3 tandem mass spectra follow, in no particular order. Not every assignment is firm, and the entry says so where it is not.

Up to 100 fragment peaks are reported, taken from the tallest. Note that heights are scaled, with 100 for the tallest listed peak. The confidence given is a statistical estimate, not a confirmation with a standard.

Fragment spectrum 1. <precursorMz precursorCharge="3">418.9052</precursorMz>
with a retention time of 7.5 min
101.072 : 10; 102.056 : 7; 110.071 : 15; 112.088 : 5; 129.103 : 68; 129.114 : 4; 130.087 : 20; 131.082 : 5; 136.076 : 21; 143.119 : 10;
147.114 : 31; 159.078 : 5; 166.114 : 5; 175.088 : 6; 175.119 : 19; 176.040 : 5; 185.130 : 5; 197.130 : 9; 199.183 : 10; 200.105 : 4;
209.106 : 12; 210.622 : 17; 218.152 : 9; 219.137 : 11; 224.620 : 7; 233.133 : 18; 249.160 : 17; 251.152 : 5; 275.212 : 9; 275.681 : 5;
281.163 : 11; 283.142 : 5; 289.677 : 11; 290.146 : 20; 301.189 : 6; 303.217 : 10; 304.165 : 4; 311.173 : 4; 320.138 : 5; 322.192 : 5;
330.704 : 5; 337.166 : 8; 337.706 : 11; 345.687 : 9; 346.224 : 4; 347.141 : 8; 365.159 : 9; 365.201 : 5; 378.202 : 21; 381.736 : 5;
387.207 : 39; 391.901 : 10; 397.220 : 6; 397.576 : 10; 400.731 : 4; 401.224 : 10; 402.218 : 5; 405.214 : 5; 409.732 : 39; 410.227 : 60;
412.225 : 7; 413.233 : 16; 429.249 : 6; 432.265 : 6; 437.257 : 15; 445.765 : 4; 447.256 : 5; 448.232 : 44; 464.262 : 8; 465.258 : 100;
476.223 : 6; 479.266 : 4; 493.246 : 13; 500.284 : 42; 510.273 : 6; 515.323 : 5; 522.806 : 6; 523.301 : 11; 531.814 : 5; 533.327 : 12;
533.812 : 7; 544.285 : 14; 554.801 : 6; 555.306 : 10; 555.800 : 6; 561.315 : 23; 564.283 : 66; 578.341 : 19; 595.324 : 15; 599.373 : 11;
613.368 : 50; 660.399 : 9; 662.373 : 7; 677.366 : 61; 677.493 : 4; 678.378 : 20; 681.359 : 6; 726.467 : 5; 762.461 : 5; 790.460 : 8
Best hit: KQAHILAQM[+15.9949]AK (99%)
Share of listed intensity explained: 55% | Protein match: Rubredoxin-like domain-containing protein (SAMN02745219_03240, A0A1M6LTJ8) | Location: 87-97 | Order not fixed by the main ion series: K1-A3
Peak assignments: 147.11 [y1], 218.15 [y2], 493.25 [y4], 564.28 [y5], 677.37 [y6], 790.46 [y7], 464.26 [y8 2+], 465.26 [b4], 233.13 [b4 2+], 578.34 [b5], 289.68 [b5 2+], 762.46 [b7], 381.74 [b7 2+], 445.77 [b8 2+], 554.80 [b10 2+], 129.10 [y1-H2O], 130.09 [y1-NH3], 301.19 [y3-CH4SO], 429.25 [y4-CH4SO], 476.22 [y4-NH3], 500.28 [y5-CH4SO], 613.37 [y6-CH4SO], 311.17 [b3-NH3], 448.23 [b4-NH3], 224.62 [b4-NH3 2+], 561.32 [b5-NH3], 281.16 [b5-NH3 2+], 337.71 [b6-NH3 2+], 437.26 [b8-NH3 2+], 510.27 [b9-H2O 2+], 397.58 [p-CH4SO 3+], 413.23 [p-NH3 3+], 185.13 [int. LA], 200.11 [int. QA], 209.11 [int. AH], 251.15 [int. HI], 337.17 [int. QAH], 347.14 [int. AQM[+15.9949]], 101.07 [Imm-Q], 110.07 [Imm-H]

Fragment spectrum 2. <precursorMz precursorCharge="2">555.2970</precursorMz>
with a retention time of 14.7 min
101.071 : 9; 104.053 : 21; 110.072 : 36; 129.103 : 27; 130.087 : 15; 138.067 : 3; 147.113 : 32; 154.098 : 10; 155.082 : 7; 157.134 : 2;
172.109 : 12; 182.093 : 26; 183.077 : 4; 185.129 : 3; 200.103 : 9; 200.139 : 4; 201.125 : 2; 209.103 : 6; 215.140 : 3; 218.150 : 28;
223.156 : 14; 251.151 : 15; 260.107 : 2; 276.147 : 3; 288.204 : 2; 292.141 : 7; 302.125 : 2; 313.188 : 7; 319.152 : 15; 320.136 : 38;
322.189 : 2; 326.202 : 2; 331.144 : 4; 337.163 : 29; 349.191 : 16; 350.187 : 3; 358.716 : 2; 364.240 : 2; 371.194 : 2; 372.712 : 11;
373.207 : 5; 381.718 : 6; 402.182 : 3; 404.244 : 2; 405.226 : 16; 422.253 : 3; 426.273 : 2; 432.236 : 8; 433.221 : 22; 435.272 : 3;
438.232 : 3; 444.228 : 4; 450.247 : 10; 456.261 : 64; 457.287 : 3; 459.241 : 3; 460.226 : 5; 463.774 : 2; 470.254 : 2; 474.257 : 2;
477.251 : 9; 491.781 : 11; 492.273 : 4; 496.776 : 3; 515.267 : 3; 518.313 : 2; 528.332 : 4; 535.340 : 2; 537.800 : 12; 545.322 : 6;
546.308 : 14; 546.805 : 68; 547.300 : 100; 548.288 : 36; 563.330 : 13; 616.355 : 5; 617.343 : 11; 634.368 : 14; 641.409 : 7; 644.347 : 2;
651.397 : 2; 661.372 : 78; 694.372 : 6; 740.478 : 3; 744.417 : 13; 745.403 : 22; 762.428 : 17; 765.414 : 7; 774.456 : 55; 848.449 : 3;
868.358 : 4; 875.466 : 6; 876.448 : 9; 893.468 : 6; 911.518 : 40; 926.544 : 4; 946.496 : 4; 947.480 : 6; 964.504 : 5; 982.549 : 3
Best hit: [-17.0265]-QAHILAQM[+15.9949]AK (75%); alternatively [-17.0265]-QAH[+15.9949]ILAQMAK (20%)
These differ only in where the modification sits.
Protein match: Rubredoxin-like domain-containing protein (SAMN02745219_03240, A0A1M6LTJ8) | Location: 88-97
Peak assignments (top candidate): 147.11 [y1], 218.15 [y2], 183.08 [b2], 320.14 [b3], 433.22 [b4], 546.31 [b5], 617.34 [b6], 745.40 [b7], 373.21 [b7 2+], 129.10 [y1-H2O], 130.09 [y1-NH3], 200.14 [y2-H2O], 201.13 [y2-NH3], 302.13 [b3-H2O], 155.08 [a2], 292.14 [a3], 405.23 [a4], 518.31 [a5], 313.19 [int. LAQ], 322.19 [int. AHI], 426.27 [int. ILAQ], 435.27 [int. AHIL], 460.23 [int. LAQM[+15.9949]], 101.07 [Imm-Q], 104.05 [Imm-M], 110.07 [Imm-H]

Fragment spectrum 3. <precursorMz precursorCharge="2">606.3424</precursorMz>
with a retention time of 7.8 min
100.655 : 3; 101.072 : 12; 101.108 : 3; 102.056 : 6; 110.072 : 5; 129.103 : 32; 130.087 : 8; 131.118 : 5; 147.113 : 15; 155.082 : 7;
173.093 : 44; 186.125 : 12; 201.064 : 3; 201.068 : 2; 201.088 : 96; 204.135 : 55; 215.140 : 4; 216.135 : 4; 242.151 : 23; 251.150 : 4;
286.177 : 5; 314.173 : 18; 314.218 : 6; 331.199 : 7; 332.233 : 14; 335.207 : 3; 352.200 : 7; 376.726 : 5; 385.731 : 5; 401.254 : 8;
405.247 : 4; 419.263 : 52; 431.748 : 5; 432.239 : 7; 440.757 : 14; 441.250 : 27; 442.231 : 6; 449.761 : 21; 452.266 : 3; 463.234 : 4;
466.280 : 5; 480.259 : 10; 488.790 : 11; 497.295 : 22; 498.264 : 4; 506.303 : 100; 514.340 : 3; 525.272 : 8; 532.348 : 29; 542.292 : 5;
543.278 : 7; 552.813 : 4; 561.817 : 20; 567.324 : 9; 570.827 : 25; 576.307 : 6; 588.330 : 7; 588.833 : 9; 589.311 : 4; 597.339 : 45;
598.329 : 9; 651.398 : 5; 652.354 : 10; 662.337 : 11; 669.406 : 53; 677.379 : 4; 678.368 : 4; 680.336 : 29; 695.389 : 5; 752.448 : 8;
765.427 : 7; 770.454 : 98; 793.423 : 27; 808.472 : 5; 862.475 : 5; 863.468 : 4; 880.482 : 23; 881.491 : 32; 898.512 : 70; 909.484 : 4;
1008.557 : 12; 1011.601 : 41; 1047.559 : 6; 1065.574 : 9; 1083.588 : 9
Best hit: AEIQTHISKGK (99%)
Share of listed intensity explained: 85% | Protein match: Rubredoxin-like domain-containing protein (SAMN02745219_03240, A0A1M6LTJ8) | Location: 98-108 | Order not fixed by the main ion series: none
Peak assignments: 147.11 [y1], 204.14 [y2], 332.23 [y3], 419.26 [y4], 532.35 [y5], 669.41 [y6], 335.21 [y6 2+], 770.45 [y7], 385.73 [y7 2+], 898.51 [y8], 449.76 [y8 2+], 1011.60 [y9], 506.30 [y9 2+], 570.83 [y10 2+], 201.09 [b2], 314.17 [b3], 442.23 [b4], 543.28 [b5], 680.34 [b6], 793.42 [b7], 1008.56 [b9], 1065.57 [b10], 129.10 [y1-H2O], 130.09 [y1-NH3], 186.13 [y2-H2O], 314.22 [y3-H2O], 401.25 [y4-H2O], 514.34 [y5-H2O], 651.40 [y6-H2O], 752.45 [y7-H2O], 376.73 [y7-H2O 2+], 881.49 [y8-NH3], 440.76 [y8-H2O 2+], 441.25 [y8-NH3 2+], 497.30 [y9-H2O 2+], 561.82 [y10-H2O 2+], 525.27 [b5-H2O], 1047.56 [b10-H2O], 173.09 [a2], 286.18 [a3], 765.43 [a7], 597.34 [p-H2O 2+], 216.14 [int. SK], 242.15 [int. IQ], 251.15 [int. HI], 352.20 [int. THI], 466.28 [int. HISK], 480.26 [int. IQTH], 101.07 [Imm-Q], 101.11 [Imm-K], 102.06 [Imm-E], 110.07 [Imm-H]

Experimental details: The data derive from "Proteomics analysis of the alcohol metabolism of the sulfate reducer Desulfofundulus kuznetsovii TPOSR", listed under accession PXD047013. Species of origin: Desulfofundulus sp. TPOSR. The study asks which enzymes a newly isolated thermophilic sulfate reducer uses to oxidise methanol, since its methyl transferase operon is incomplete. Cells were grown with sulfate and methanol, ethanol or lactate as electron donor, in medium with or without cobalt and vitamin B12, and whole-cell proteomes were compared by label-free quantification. Sample conditions: strain: TPOSR (DSM 110707); genome: GCF_011393055.1; material: cells; treatment: lactate (20 mM) as electron donor; time: mid-exponential phase. Proteolysis was carried out with trypsin. Spectra from Orbitrap Exploris 480, fragmentation method HCD.